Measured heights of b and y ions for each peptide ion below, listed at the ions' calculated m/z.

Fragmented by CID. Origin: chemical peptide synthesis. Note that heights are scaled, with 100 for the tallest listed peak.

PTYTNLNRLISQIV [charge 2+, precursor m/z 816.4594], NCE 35
359.229	2	y3
446.261	7	y4
463.219	1	b4
471.790	2	y8++
528.332	2	y9++
537.291	4	b9++
559.345	2	y5
577.262	1	b5
585.354	6	y10++
593.833	6	b10++
635.878	9	y11++
637.349	3	b11++
672.429	12	y6
690.346	4	b6
701.378	78	b12++
717.409	7	y12++
757.920	100	b13++
767.933	8	y13++
804.389	3	b7
828.530	2	y7
942.573	5	y8
960.490	10	b8
1055.657	2	y9
1073.574	9	b9
1169.700	4	y10
1186.658	52	b10
1270.748	3	y11
1273.690	8	b11
1401.749	4	b12

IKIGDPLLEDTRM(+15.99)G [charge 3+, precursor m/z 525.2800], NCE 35
223.075	9	y2
240.615	2	y4++
242.186	8	b2
298.129	4	y5++
312.689	4	b6++
355.270	20	b3
362.650	11	y6++
369.231	19	b7++
379.176	9	y3
412.292	19	b4
419.192	42	y7++
425.773	100	b8++
475.734	5	y8++
480.223	21	y4
490.295	44	b9++
547.808	20	b10++
581.774	3	y10++
595.250	64	y5
598.332	10	b11++
610.285	6	y11++
624.372	8	b6
666.827	37	y12++
676.383	31	b12++
724.293	70	y6
730.874	6	y13++
737.456	54	b7
749.900	3	b13++
837.377	23	y7
850.540	20	b8
950.461	1	y8
979.582	4	b9

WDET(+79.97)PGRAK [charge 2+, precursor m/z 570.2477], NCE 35
218.150	5	y2
264.666	3	y5++
302.114	19	b2
374.251	5	y3
419.695	4	y7++
431.156	15	b3
477.208	7	y8++
497.195	15	b8++
528.325	100	y5
612.170	18	b4
709.223	9	b5
838.382	12	y7
922.345	9	b7
953.409	5	y8
993.383	5	b8

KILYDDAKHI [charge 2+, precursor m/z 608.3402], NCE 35
242.186	12	b2
269.161	56	y2
355.270	6	b3
468.293	19	y4
487.751	12	y8++
518.334	12	b4
542.793	81	b9++
544.293	50	y9++
583.320	19	y5
633.361	19	b5
698.347	19	y6
748.388	31	b6
819.425	12	b7
861.410	38	y7
947.520	100	b8
974.494	62	y8
1087.578	25	y9

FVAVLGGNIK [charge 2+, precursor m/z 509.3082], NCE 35
244.645	1	y5++
247.144	37	b2
260.197	2	y2
318.181	20	b3
350.721	2	y7++
374.240	5	y3
386.240	3	y8++
417.250	35	b4
431.261	24	y4
435.774	2	y9++
488.283	87	y5
530.334	39	b5
587.355	11	b6
601.367	69	y6
644.377	3	b7
700.435	24	y7
758.420	3	b8
771.472	100	y8
870.541	2	y9
871.504	5	b9

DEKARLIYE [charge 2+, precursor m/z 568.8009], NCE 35
245.077	8	b2
300.659	4	b5++
311.124	64	y2
347.200	2	y5++
357.201	5	b6++
373.172	8	b3
382.719	3	y6++
413.743	14	b7++
424.208	8	y3
444.209	6	b4
446.766	67	y7++
495.274	49	b8++
511.287	100	y8++
537.292	12	y4
600.310	27	b5
693.393	26	y5
713.394	15	b6
764.430	48	y6
826.478	94	b7
892.525	54	y7
989.541	22	b8

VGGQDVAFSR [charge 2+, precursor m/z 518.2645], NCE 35
157.097	6	b2
175.119	27	y1
214.119	3	b3
262.151	26	y2
342.177	15	b4
347.680	1	y6++
409.219	40	y3
411.709	9	y7++
440.220	31	y8++
457.204	26	b5
468.730	14	y9++
480.257	100	y4
556.273	17	b6
579.325	36	y5
627.310	9	b7
694.352	55	y6
774.378	9	b8
822.410	6	y7
861.410	5	b9
879.432	18	y8
936.453	23	y9

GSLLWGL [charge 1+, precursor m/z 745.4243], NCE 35
258.145	3	b3
371.229	13	b4
375.203	18	y3
488.287	7	y4
557.308	100	b5
601.371	4	y5
614.330	28	b6

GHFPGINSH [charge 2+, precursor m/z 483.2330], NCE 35
156.077	2	y1
195.088	41	b2
243.109	2	y2
342.156	76	b3
357.152	4	y3
362.182	1	b7++
386.193	2	y7++
439.209	2	b4
454.722	2	y8++
470.236	2	y4
527.257	4	y5
609.314	3	b6
624.310	100	y6
723.357	3	b7
771.378	45	y7
810.389	4	b8

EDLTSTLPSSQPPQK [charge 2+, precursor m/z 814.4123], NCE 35
372.224	1	y3
459.209	2	b4
469.277	22	y4
597.336	2	y5
647.288	3	b6
684.367	2	y6
692.378	1	y13++
760.372	31	b7
771.400	2	y7
868.452	100	y8
981.536	13	y9
1031.489	2	b10
1082.584	5	y10
1159.548	14	b11
1169.616	8	y11
1270.664	2	y12
1481.712	1	b14

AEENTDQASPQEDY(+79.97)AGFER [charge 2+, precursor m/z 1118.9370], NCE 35
451.230	1	y3
508.251	7	y4
545.220	2	b5
579.289	7	y5
660.247	6	b6
788.306	5	b7
789.317	2	y13++
822.318	10	y6
859.343	15	b8
897.354	1	y15++
937.345	12	y7
946.375	25	b9
954.376	6	y16++
1018.897	6	y17++
1066.388	4	y8
1083.418	2	y18++
1171.486	3	b11
1194.446	3	y9
1291.499	100	y10
1300.529	3	b12
1378.531	59	y11
1415.556	4	b13
1449.568	19	y12
1577.627	1	y13
1658.585	3	b14
1692.654	5	y14
1729.622	4	b15
1786.644	1	b16
1793.701	2	y15
1933.712	2	b17

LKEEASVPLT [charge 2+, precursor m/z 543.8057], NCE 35
233.150	2	y2
242.186	3	b2
330.202	78	y3
371.229	1	b3
427.735	8	b8++
429.271	16	y4
484.277	20	b9++
500.271	6	b4
516.303	9	y5
571.309	15	b5
587.340	3	y6
658.341	16	b6
757.409	100	b7
845.425	4	y8
854.462	3	b8
967.546	17	b9

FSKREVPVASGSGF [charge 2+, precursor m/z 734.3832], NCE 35
223.108	3	y2
235.108	1	b2
310.140	5	y3
363.203	3	b3
367.161	3	y4
422.737	2	b7++
454.193	16	y5
472.272	3	b8++
507.790	9	b9++
519.304	5	b4
525.230	25	y6
551.306	22	b10++
553.285	2	y11++
579.817	20	b11++
617.333	10	y12++
623.333	53	b12++
624.299	6	y7
648.346	16	b5
651.844	59	b13++
660.849	35	y13++
721.352	64	y8
747.415	100	b6
820.420	7	y9
844.468	7	b7
943.536	69	b8
949.463	3	y10
1014.573	69	b9
1101.605	17	b10
1105.564	4	y11
1158.627	6	b11